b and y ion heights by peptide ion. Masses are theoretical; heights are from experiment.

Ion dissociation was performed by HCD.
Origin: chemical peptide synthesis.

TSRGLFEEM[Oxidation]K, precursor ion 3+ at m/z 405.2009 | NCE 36
515.294,999 b5
402.210,617 b4
147.113,571 y1
294.148,559 y2
662.362,361 b6
552.233,319 y4
791.405,294 b7
345.188,264 b3
423.191,145 y3
920.447,72 b8
699.302,43 y5
189.087,34 b2
258.150,25 b5²⁺
350.155,22 y5²⁺

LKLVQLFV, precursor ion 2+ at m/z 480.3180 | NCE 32
695.481,999 b6
265.155,929 y2
118.086,675 y1
582.397,648 b5
242.186,272 b2
355.270,231 b3
842.550,220 b7
291.702,188 b5²⁺
454.339,103 b4
846.545,59 y7
348.244,45 b6²⁺
506.297,32 y4
378.239,29 y3

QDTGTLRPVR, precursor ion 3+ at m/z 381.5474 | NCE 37
371.240,999 y3
399.751,636 y7²⁺
175.119,579 y1
450.275,535 y8²⁺
320.716,186 y5²⁺
507.788,128 y9²⁺
264.174,72 y4²⁺
186.124,49 y3²⁺
274.187,46 y2
244.093,18 b2

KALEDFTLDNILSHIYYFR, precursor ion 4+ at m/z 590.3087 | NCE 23
720.867,999 y11²⁺
549.790,524 y8²⁺
777.409,498 y12²⁺
805.409,375 b7
663.354,365 y10²⁺
704.361,321 b6
557.293,208 b5
606.332,177 y9²⁺
827.933,151 y13²⁺
403.208,138 b7²⁺
518.609,122 y12³⁺
493.248,111 y7²⁺
1147.563,68 b10
648.314,66 y4
552.291,63 y13³⁺
574.285,58 b10²⁺
918.493,53 b8
630.827,50 b11²⁺
449.732,48 y6²⁺
761.398,46 y5
1033.520,42 b9
485.251,39 y3
517.264,33 b9²⁺
985.489,30 y7
442.266,26 b4
200.139,20 b2
1098.573,20 y8
381.203,20 y5²⁺
898.457,19 y6
480.914,19 y11³⁺
442.572,16 y10³⁺
459.750,16 b8²⁺
313.223,13 b3
322.187,13 y2
601.314,12 y14³⁺
352.684,12 b6²⁺
855.957,10 b15²⁺
687.369,6 b12²⁺
175.119,6 y1
901.467,4 y14²⁺
404.557,3 y9³⁺

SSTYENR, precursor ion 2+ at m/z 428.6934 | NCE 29
581.268,999 y4
682.315,805 y5
418.204,687 y3
289.162,344 y2
175.119,251 y1
175.071,194 b2
291.138,167 y4²⁺
568.225,134 b5
769.348,82 y6
341.661,40 y5²⁺

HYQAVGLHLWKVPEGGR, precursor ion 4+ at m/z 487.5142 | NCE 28
515.257,999 y5
258.132,847 y5²⁺
478.266,267 b12³⁺
453.733,203 b8²⁺
667.362,193 b11²⁺
418.204,186 y4
510.275,182 b9²⁺
289.162,163 y3
301.130,156 b2
716.896,151 b12²⁺
769.399,143 b7
603.314,135 b10²⁺
500.225,123 b4
759.931,93 y14²⁺
589.825,93 y10²⁺
393.552,93 y10³⁺
656.315,92 b6
614.326,83 y6
674.878,79 y12²⁺
521.296,75 y9²⁺
742.421,58 y7
464.754,55 y8²⁺
429.188,54 b3
307.666,54 y6²⁺
724.412,46 y13²⁺
1019.542,46 b9
599.294,38 b5
928.500,37 y8
906.458,33 b8
646.367,32 y11²⁺
603.997,31 y16³⁺
371.714,20 y7²⁺
175.119,13 y1
450.254,8 y12³⁺

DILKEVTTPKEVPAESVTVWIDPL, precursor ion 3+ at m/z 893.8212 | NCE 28
229.155,999 y2
344.182,327 y3
229.118,202 b2
1019.059,147 b19²⁺
969.525,121 b18²⁺
1226.155,107 b22²⁺
1226.173,107 y22²⁺
900.504,87 b8
1112.099,83 b20²⁺
643.345,78 y5
342.202,74 b3
869.467,71 b16²⁺
919.001,63 b17²⁺
677.385,59 b12²⁺
799.456,54 b7
698.408,53 b6
1168.641,43 b21²⁺
1353.762,40 b12
132.102,40 y1
825.951,32 b15²⁺
1169.631,22 y21²⁺
599.340,20 b5
563.329,16 b10²⁺

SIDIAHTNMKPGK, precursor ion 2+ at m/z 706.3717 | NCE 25
301.187,999 y3
1111.556,951 b10
606.314,516 y11²⁺
912.472,428 y8
983.509,343 y9
316.150,310 b3
775.413,310 y7
500.271,201 b5
548.800,194 y10²⁺
637.330,193 b6
456.740,167 y8²⁺
201.123,149 b2
429.234,125 b4

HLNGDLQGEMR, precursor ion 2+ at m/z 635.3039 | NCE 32
1019.457,999 y9
251.150,583 b2
1132.542,386 y10
733.366,258 y6
905.415,208 y8
306.159,144 y2
175.119,66 y1
537.242,60 b5
492.223,52 y4
620.282,47 y5
964.448,38 b9
848.393,37 y7
365.193,27 b3
778.384,17 b7
650.326,15 b6
422.215,10 b4
1095.489,8 b10
566.774,6 y10²⁺
835.406,6 b8
435.202,6 y3
510.232,5 y9²⁺
418.206,4 b8²⁺